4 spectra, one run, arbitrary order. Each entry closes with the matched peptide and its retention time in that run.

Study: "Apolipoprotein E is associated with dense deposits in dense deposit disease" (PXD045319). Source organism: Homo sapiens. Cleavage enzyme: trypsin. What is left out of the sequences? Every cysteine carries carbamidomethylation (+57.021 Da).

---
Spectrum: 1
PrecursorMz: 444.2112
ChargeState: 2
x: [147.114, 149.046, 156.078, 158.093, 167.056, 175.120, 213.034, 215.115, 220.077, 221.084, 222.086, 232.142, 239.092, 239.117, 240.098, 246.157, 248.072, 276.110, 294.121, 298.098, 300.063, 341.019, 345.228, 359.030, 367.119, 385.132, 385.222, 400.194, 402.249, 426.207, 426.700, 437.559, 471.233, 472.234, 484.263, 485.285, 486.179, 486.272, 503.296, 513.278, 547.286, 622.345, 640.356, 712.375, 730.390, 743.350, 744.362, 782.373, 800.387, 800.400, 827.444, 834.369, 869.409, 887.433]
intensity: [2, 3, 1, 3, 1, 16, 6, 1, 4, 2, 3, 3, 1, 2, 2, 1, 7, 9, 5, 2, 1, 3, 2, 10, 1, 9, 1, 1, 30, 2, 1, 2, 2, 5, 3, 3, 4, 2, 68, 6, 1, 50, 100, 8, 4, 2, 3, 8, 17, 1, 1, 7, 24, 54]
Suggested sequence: SCHTGLGR
Posterior probability: 0.95
Fragment annotation: [(175.120, "y1 +R"), (232.142, "y2 +G"), (345.228, "y3 +L"), (402.249, "y4 +G"), (503.296, "y5 +T"), (640.356, "y6 +H"), (800.387, "y7 +C"), (248.072, "b2 +SC"), (385.132, "b3 +H"), (486.179, "b4 +T"), (158.093, "y1-NH3"), (215.115, "y2-NH3"), (385.222, "y4-NH3"), (485.285, "y5-H2O"), (486.272, "y5-NH3"), (622.345, "y6-H2O"), (782.373, "y7-H2O"), (367.119, "b3-H2O"), (220.077, "a2"), (239.117, "int HT"), (298.098, "int CH")]
RT (min): 16.2

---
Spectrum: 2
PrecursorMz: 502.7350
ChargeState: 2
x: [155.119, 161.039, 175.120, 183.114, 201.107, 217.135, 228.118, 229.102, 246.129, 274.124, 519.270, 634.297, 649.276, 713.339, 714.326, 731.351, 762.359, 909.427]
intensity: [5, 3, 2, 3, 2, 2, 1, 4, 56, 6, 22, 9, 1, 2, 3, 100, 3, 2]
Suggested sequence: CLPDGTWR
Posterior probability: 0.99
Fragment annotation: [(175.120, "y1 +R"), (519.270, "y4 +GTW"), (634.297, "y5 +D"), (731.351, "y6 +P"), (274.124, "b2 +CL"), (713.339, "y6-H2O"), (714.326, "y6-NH3"), (246.129, "a2")]
RT (min): 37.6

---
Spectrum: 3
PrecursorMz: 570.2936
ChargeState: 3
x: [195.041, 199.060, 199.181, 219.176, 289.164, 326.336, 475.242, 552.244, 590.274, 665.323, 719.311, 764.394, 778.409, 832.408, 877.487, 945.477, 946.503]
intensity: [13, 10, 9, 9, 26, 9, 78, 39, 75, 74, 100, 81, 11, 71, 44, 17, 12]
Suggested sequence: GDHELLVLLEDWGGR
Posterior probability: 0.99
Fragment annotation: [(289.164, "y3 +GGR"), (475.242, "y4 +W"), (590.274, "y5 +D"), (719.311, "y6 +E"), (832.408, "y7 +L"), (945.477, "y8 +L"), (552.244, "b5"), (665.323, "b6 +L"), (764.394, "b7 +V"), (877.487, "b8 +L")]
RT (min): 75.2

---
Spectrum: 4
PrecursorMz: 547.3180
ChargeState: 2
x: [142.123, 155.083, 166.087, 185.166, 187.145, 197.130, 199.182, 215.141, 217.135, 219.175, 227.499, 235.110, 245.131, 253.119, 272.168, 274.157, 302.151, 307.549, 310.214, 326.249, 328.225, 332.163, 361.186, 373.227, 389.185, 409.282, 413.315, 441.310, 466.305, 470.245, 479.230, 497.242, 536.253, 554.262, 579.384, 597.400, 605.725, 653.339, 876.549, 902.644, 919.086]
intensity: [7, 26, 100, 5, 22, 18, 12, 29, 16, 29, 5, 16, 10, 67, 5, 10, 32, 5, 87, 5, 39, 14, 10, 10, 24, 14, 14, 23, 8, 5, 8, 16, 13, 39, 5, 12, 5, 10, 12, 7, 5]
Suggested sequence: LTIIVGPFSF
Posterior probability: 0.99
Fragment annotation: [(166.087, "y1 +F"), (253.119, "y2 +S"), (497.242, "y4 +PF"), (554.262, "y5 +G"), (653.339, "y6 +V"), (215.141, "b2 +LT"), (328.225, "b3 +I"), (441.310, "b4 +I"), (597.400, "b6 +VG"), (235.110, "y2-H2O"), (479.230, "y4-H2O"), (536.253, "y5-H2O"), (197.130, "b2-H2O"), (310.214, "b3-H2O"), (579.384, "b6-H2O"), (187.145, "a2"), (413.315, "a4"), (155.083, "int GP"), (217.135, "int PF-CO"), (245.131, "int PF"), (302.151, "int GPF"), (332.163, "int PFS"), (389.185, "int GPFS")]
RT (min): 90.9